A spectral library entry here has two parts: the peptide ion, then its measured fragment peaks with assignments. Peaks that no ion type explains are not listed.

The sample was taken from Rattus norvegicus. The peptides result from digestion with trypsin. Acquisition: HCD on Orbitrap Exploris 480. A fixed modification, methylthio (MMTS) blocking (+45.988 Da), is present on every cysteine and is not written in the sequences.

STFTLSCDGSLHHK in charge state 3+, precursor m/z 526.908
{110.071, 13} [immonium H] / {120.081, 100} [immonium F] / {129.102, 27} [y1-H2O] / {147.113, 22} [y1] / {161.092, 30} [a2] /
{189.087, 22} [b2] / {284.172, 10} [y2] / {318.143, 8} [b3-H2O] / {471.700, 7} [y8++] / {515.217, 22} [y9++] /
{571.757, 15} [y10++] / {622.277, 14} [y11++] / {678.367, 14} [y6] / {695.816, 7} [y12++] / {793.392, 13} [y7] /
{942.392, 14} [y8] / {1029.425, 32} [y9] / {1142.508, 9} [y10]
Conf.: confident

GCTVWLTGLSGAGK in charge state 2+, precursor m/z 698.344
{129.103, 7} [y1-H2O] / {143.118, 20} [int(GL-CO)] / {147.113, 9} [y1] / {159.092, 10} [immonium W] / {171.113, 16} [int(GL)] /
{173.128, 9} [int(TV-CO)] / {179.031, 4} [a2] / {201.123, 6} [int(TV)] / {204.134, 10} [y2] / {207.026, 7} [b2] /
{272.175, 6} [int(WL-CO)] / {286.155, 5} [int(VW)] / {290.063, 31} [b3-H2O] / {300.169, 5} [int(WL)] / {308.073, 39} [b3] /
{332.194, 14} [y4] / {379.148, 6} [a4] / {389.129, 26} [b4-H2O] / {407.139, 11} [b4] / {419.225, 21} [y5] /
{532.307, 13} [y6] / {565.226, 5} [a5] / {589.329, 33} [y7] / {593.225, 6} [b5] / {690.378, 70} [y8] /
{803.461, 62} [y9] / {971.536, 8} [y10-H2O] / {989.541, 100} [y10] / {1088.614, 8} [y11]
Conf.: confident

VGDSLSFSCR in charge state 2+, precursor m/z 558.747
{120.081, 15} [immonium F] / {129.102, 15} [a2] / {157.097, 24} [b2] / {173.129, 7} [int(SL-CO)] / {175.119, 12} [y1] /
{183.113, 4} [int(SL-H2O)] / {201.123, 54} [int(SL)] / {203.066, 3} [int(DS)] / {260.089, 9} [int(GDS)] / {272.124, 19} [b3] /
{324.115, 4} [y2] / {341.146, 7} [b4-H2O] / {359.155, 9} [b4] / {373.169, 4} [int(GDSL)] / {411.148, 13} [y3] /
{645.248, 100} [y5] / {758.329, 29} [y6] / {845.365, 39} [y7] / {960.389, 28} [y8] / {999.414, 6} [y9-H2O] /
{1017.413, 86} [y9]
Conf.: confident